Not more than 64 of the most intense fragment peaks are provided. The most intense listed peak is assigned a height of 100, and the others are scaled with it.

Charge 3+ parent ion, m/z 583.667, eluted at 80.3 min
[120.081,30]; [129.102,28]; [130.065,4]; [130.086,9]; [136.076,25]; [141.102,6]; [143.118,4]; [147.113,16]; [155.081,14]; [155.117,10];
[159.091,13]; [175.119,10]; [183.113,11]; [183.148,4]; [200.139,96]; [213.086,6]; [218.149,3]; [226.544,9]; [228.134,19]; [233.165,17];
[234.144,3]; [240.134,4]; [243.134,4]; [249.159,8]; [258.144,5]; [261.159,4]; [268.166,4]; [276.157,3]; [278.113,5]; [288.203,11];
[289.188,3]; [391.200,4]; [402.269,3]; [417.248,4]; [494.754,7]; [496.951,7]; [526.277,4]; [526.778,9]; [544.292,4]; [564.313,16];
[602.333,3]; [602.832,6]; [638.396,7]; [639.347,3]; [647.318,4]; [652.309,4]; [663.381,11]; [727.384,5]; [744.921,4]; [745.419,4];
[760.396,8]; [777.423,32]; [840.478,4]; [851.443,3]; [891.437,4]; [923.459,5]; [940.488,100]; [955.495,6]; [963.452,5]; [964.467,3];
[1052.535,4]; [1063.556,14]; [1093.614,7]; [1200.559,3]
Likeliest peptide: IFPGIQGGPLMHVIAAK - 90%
Calculated monoisotopic mass: 1747.9807 Da
Cleavages seen: 7 of 16
Species: Fervidobacterium pennivorans
Measured neutral mass: 1747.979 Da
Cleavage: one end was not made by the enzyme
Assigned peaks: [(147.113, "y1"), (218.149, "y2"), (289.188, "y3"), (402.269, "y4"), (638.396, "y6"), (1093.614, "y11"), (744.921, "y15++"), (496.951, "y15+++"), (261.159, "b2"), (129.102, "y1-H2O"), (130.086, "y1-NH3"), (200.139, "y2-H2O"), (602.832, "y12-NH3++"), (639.347, "b6-NH3"), (233.165, "a2"), (120.081, "imm F"), (745.419, "y15++ isotope")]

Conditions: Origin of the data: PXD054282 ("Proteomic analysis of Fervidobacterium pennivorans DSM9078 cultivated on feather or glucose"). Origin (species): Fervidobacterium pennivorans DSM 9078. Recorded for this sample: strain: DSM 9078; genome: CP003260. The digestion used trypsin. Acquisition instrument: Orbitrap Exploris 480.